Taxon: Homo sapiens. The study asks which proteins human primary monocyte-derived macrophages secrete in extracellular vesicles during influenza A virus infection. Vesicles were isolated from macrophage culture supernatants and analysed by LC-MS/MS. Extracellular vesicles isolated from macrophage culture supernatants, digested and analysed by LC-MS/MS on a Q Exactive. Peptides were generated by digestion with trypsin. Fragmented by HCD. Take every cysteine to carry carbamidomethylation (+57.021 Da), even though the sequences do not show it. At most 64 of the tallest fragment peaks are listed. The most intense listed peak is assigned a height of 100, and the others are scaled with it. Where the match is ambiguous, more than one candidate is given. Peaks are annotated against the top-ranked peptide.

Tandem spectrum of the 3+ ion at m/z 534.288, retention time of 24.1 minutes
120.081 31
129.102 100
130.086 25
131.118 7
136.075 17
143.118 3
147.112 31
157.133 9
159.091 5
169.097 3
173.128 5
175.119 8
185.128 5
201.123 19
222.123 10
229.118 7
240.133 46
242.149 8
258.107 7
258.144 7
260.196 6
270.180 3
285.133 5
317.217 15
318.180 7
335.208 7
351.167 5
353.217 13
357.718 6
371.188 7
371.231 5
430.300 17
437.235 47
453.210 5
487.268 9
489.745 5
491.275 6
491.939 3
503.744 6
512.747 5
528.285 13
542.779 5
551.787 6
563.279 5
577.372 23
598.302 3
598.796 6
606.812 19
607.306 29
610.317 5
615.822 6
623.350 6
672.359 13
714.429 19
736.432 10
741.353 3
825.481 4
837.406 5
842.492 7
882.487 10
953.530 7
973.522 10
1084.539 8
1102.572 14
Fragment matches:
* 147.11 = y1 +K
* 260.20 = y2 +L
* 317.22 = y3 +G
* 430.30 = y4 +L
* 577.37 = y5 +F
* 714.43 = y6 +H
* 357.72 = y6(2+)
* 842.49 = y7 +Q
* 973.52 = y8 +M
* 487.27 = y8(2+)
* 1102.57 = y9 +E
* 551.79 = y9(2+)
* 615.82 = y10(2+) +Q
* 672.36 = y11(2+) +I
* 491.28 = y12(3+) +K
* 258.14 = b2 +EK
* 371.23 = b3 +I
* 512.75 = b8(2+)
* 129.10 = y1-18
* 130.09 = y1-17
* 542.78 = y9-18(2+)
* 606.81 = y10-18(2+)
* 607.31 = y10-17(2+)
* 240.13 = b2-18
* 353.22 = b3-18
* 610.32 = b5-18
* 741.35 = b6-18
* 371.19 = b6-18(2+)
* 503.74 = b8-18(2+)
* 528.29 = prec-18(3+)
* 242.15 = int. IQ
* 258.11 = int. QE
* 285.13 = int. HF
* 318.18 = int. FLG
* 120.08 = immonium F
Best candidate: EKIQEMQHFLGLK (high)
Mods: none | Molecular formula: C72H117N19O20S | Intensity explained: 69% | Bond coverage: 12 of 12 | From protein: Macrophage metalloelastase (MMP12, P39900) | Organism: Homo sapiens